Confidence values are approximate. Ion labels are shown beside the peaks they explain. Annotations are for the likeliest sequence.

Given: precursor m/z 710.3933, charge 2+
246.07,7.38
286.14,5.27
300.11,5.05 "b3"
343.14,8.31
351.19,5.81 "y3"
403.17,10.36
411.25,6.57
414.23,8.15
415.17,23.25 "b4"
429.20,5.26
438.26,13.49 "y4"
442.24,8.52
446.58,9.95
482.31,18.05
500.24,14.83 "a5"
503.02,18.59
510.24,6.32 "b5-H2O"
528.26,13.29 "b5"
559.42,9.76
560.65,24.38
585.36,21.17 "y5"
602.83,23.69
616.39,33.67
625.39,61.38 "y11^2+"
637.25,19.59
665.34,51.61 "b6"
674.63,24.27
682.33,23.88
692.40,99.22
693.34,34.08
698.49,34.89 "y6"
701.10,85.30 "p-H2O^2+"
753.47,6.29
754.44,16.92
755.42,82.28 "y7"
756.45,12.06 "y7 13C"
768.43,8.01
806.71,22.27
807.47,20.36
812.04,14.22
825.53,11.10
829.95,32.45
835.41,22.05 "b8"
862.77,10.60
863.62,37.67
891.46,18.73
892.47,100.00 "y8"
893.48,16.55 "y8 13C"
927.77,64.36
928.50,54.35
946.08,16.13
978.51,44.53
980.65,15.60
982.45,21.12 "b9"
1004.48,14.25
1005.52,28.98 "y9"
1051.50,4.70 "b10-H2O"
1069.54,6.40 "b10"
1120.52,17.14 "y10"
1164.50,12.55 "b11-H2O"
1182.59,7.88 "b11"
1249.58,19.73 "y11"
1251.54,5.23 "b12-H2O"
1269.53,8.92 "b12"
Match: AVEDIHGLFSLSK[Label:2H(4)], firm, 99%
Modified residues: a SILAC label on K13 | Chemical formula: C64H98[2H]4N16O20 | Error: +0.9 ppm | Intensity explained: 47% | Cleavages seen: 11 of 12 | Protein: Eukaryotic translation initiation factor 3 subunit A (EIF3A, Q14152) | Protein positions: 252-264 | Species: Homo sapiens | Measured neutral mass: 1418.772 Da | Order taken from the database: A1-V2

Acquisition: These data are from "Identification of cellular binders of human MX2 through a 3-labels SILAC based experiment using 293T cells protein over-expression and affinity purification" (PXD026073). This one is from Homo sapiens. Recorded for this sample: strain: 293T; material: cell lysate; extract: streptavidin affinity purification. Peptides were generated by digestion with trypsin. Analysis was carried out on LTQ Orbitrap Velos. MS2 resolution: low (0.5 m/z tolerance).